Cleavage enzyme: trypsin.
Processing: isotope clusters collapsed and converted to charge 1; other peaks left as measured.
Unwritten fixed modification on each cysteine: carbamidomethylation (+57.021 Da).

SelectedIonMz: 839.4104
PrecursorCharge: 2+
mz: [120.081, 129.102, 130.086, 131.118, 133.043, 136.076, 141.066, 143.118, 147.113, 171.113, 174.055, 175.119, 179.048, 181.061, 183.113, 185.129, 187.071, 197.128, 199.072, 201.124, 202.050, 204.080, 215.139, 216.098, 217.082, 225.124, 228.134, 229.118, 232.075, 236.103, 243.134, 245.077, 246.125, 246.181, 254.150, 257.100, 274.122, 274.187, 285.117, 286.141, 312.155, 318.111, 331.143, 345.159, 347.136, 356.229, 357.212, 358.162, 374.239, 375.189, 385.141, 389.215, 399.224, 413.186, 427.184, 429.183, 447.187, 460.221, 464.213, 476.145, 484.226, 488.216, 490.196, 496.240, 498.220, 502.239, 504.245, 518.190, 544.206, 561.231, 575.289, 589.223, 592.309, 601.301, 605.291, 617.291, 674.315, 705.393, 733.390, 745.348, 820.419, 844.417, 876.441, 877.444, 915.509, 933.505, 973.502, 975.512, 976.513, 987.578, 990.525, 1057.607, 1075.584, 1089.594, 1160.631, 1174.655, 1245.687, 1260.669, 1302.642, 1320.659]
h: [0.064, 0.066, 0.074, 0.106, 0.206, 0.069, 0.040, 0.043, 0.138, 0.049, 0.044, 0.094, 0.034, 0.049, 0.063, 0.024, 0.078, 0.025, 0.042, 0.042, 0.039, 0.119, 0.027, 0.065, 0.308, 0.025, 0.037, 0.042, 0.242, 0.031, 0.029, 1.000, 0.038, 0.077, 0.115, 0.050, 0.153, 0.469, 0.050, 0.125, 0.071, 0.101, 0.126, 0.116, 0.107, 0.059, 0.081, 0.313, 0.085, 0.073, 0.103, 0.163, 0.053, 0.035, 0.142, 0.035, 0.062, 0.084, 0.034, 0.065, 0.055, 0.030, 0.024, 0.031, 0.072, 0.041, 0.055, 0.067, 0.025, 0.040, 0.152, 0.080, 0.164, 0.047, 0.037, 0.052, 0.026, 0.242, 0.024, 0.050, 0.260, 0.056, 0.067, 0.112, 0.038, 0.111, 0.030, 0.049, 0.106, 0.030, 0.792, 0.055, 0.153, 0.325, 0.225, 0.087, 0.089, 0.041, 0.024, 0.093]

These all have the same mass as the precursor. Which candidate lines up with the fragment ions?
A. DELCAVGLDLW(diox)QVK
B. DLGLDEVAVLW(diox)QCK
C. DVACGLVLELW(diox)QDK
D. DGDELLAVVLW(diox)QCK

DELCAVGLDLW(diox)QVK, listed as A.

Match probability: 90%
Ions assigned: y1 = 147.113; y2 = 246.181; y3 = 374.239; y4 = 592.309; y5 = 705.393; y6 = 820.419; y7 = 933.505; y8 = 990.525; y9 = 1089.594; y10 = 1160.631; y11 = 1320.659; b2 = 245.077; b3 = 358.162; b4 = 518.190; b5 = 589.223; y1-18 = 129.102; y1-17 = 130.086; y3-18 = 356.229; y3-17 = 357.212; y8-17 = 973.502; y11-18 = 1302.642; a2 = 217.082; a4 = 490.196; a5 = 561.231; AV-28 internal = 143.118; AV internal = 171.113; LD-28 internal = 201.124; CA-28 internal = 204.080; EL-28 internal = 215.139; EL-18 internal = 225.124; QV internal = 228.134; LD internal = 229.118; CA internal = 232.075; EL internal = 243.134; LC-28 internal = 246.125; LC internal = 274.122; GLD internal = 286.141; CAV internal = 331.143; LCA internal = 345.159; W(diox)Q internal = 347.136; GLDL internal = 399.224; DLW(diox) internal = 447.187; LW(diox)Q internal = 460.221; imm C(cam) = 133.043